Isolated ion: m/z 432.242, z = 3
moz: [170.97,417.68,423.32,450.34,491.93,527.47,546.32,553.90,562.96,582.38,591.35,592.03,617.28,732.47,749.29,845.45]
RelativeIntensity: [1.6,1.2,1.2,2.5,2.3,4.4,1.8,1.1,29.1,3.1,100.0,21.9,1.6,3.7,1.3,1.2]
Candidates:
  IGAAHIDAINTAK (99%)
PTMs: none
Molecular formula: C56H95N17O18
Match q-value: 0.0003
Order taken from the database: I9-K13
Annotation:
450.34  b5+
491.93  y9++
527.47  y10++
546.32  y5+
562.96  y11++
582.38  y12-H2O++
591.35  y12++
617.28  y6+
732.47  y7+
749.29  b8+
845.45  y8+

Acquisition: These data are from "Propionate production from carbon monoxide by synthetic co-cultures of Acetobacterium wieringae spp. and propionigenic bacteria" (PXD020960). Species in the dataset: Acetobacterium wieringae and Anaerotignum neopropionicum DSM 3847. Proteolytic enzyme: trypsin. Recorded with CID fragmentation (instrument: LTQ Orbitrap). Expect fragment mass errors of up to 0.5 m/z.